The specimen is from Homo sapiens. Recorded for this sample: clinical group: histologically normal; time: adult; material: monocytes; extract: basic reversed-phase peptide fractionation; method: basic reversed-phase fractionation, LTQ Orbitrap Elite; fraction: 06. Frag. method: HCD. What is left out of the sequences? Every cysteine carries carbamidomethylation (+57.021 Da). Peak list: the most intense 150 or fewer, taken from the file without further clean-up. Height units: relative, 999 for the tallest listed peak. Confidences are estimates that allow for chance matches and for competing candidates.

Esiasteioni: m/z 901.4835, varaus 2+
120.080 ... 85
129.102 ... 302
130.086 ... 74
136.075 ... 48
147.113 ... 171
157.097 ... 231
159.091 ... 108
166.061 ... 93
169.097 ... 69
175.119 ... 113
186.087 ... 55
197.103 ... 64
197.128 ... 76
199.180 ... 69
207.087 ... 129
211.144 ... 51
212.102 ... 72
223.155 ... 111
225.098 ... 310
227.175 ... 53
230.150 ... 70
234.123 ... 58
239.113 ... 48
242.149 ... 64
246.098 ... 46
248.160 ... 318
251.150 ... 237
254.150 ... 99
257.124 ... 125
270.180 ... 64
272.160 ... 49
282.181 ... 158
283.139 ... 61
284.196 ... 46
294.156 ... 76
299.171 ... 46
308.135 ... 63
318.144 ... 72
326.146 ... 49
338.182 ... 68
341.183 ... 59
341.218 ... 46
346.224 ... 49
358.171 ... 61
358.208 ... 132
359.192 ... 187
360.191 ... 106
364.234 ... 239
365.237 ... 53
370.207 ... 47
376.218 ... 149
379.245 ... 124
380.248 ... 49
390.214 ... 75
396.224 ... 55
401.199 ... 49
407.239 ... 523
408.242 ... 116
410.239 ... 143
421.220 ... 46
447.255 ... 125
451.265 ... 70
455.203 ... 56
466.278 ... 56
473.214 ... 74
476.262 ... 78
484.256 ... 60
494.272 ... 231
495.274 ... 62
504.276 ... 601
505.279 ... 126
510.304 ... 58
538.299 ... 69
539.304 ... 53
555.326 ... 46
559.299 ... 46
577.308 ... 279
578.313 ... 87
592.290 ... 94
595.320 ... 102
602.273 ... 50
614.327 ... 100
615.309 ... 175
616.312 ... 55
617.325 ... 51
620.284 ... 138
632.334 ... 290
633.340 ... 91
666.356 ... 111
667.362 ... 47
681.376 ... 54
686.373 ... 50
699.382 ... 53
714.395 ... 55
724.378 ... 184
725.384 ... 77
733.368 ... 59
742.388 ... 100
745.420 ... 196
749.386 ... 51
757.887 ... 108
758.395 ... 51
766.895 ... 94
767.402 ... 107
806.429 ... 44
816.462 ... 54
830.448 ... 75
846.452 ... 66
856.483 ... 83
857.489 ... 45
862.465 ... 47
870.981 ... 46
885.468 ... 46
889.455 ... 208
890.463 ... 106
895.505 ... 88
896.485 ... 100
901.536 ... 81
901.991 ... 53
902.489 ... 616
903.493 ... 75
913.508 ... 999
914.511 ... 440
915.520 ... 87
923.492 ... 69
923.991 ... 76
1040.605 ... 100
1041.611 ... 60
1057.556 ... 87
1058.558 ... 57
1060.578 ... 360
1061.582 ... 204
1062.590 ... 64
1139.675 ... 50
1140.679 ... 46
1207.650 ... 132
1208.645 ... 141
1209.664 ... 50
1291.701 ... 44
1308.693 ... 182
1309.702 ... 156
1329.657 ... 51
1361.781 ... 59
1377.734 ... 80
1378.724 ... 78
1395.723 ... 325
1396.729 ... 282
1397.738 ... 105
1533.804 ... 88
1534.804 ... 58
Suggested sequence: (+43.01)-LLHSTFFPALQGAQTK
P(correct): 99%
Alternatives: none close
Modifications: carbamylation on the N-terminus
Calculated monoisotopic mass: 1800.9523 Da
Explained intensity: 69%
Bond coverage: 15 of 15
From protein: Tryptophan--tRNA ligase, cytoplasmic (WARS1, P23381)
Species: Homo sapiens
Precursor neutral mass: 1800.952 Da
Residues whose order the peaks leave open: none
Peak labels: 147.113 -> y1, 248.160 -> y2, 376.218 -> y3, 447.255 -> y4, 504.276 -> y5, 632.334 -> y6, 745.420 -> y7, 816.462 -> y8, 913.508 -> y9, 1060.578 -> y10, 1207.650 -> y11, 1308.693 -> y12, 1395.723 -> y13, 766.895 -> y14++, 157.097 -> b1, 270.180 -> b2, 407.239 -> b3, 494.272 -> b4, 595.320 -> b5, 742.388 -> b6, 889.455 -> b7, 130.086 -> y1-NH3, 230.150 -> y2-H2O, 358.208 -> y3-H2O, 359.192 -> y3-NH3, 614.327 -> y6-H2O, 615.309 -> y6-NH3, 895.505 -> y9-H2O, 896.485 -> y9-NH3, 757.887 -> y14-H2O++, 476.262 -> b4-H2O, 577.308 -> b5-H2O, 724.378 -> b6-H2O, 129.102 -> a1, 379.245 -> a3, 466.278 -> a4, 714.395 -> a6, 169.097 -> internal PA, 186.087 -> internal QG, 197.103 -> internal HS-CO, 207.087 -> internal HS-H2O, 223.155 -> internal LH-CO, 225.098 -> internal HS, 242.149 -> internal LQ, 251.150 -> internal LH, 257.124 -> internal QGA, 282.181 -> internal PAL, 299.171 -> internal LQG, 308.135 -> internal HST-H2O, 326.146 -> internal HST, 338.182 -> internal LHS, 358.171 -> internal GAQT, 370.207 -> internal ALQG, 410.239 -> internal PALQ, 473.214 -> internal HSTF, 538.299 -> internal PALQGA, 120.080 -> imm(F), 380.248 -> a3 isotope, 408.242 -> b3 isotope, 495.274 -> b4 isotope, 505.279 -> y5 isotope, 578.313 -> b5-H2O isotope, 616.312 -> y6-NH3 isotope, 633.340 -> y6 isotope, 725.384 -> b6-H2O isotope, 758.395 -> y14-H2O++ isotope, 767.402 -> y14++ isotope, 890.463 -> b7 isotope, 914.511 -> y9 isotope, 915.520 -> y9 2nd isotope, 1061.582 -> y10 isotope, 1062.590 -> y10 2nd isotope, 1208.645 -> y11 isotope, 1309.702 -> y12 isotope, 1396.729 -> y13 isotope, 1397.738 -> y13 2nd isotope